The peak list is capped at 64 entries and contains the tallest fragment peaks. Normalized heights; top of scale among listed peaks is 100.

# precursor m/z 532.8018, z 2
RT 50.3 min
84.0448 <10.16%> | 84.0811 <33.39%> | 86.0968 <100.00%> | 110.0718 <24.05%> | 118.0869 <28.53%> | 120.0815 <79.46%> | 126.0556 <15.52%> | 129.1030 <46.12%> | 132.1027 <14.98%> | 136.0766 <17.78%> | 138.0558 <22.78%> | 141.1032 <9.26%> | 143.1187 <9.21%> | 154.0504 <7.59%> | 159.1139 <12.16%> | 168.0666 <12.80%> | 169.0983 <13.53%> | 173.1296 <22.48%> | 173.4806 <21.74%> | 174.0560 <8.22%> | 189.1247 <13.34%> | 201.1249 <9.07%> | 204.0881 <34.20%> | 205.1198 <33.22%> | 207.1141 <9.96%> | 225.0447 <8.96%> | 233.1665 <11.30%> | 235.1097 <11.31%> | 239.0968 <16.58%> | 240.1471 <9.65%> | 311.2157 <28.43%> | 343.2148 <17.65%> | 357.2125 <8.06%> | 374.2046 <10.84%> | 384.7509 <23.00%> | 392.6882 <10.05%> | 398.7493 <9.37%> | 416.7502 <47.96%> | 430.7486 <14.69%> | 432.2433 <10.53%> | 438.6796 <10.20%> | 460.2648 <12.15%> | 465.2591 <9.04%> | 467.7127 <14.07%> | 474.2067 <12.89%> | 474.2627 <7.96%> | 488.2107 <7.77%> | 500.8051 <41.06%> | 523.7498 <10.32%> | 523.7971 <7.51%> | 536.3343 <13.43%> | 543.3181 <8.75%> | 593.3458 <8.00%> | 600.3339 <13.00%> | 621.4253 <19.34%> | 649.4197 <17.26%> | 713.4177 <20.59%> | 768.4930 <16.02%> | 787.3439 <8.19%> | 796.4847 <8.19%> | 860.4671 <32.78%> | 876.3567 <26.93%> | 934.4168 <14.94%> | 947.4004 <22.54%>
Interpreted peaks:
- 118.09: y1
- 205.12: y2
- 432.24: b3
- 600.33: b5
- 713.42: b6
- 357.21: b6²⁺
- 430.75: b7²⁺
- 474.26: b8²⁺
- 240.15: b2-CH4SO
- 536.33: b5-CH4SO
- 649.42: b6-CH4SO
- 796.48: b7-CH4SO
- 465.26: b8-H2O²⁺
- 500.81: p-CH4SO²⁺
- 523.80: p-H2O²⁺
- 84.08: imm K-NH3
- 86.10: imm L/I
- 120.08: imm F
Call: RM(+15.99)KPALFSV
Est. probability: 95%
PTMs: oxidation on M2
Molecular formula: C48H81N13O12S
Share of listed intensity explained: 38%
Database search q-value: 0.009
Precursor neutral mass: 1063.589 Da
Order not fixed by the main ion series: R1-K3, P4-A5

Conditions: The sample analysed here came from Homo sapiens. The sample: run type: fraction series; strain: SK-N-MC expressing HLA-A*02:01; material: cells; health: Ewing sarcoma; treatment: interferon gamma; dose: 100 IU/mL; time: 24 h; extract: HLA class I peptides (bb7.2 immunoprecipitation); fraction: 4. Enzyme field: none; sample not digested. The mass spectrometer used was Orbitrap Fusion, with HCD as the fragmentation method.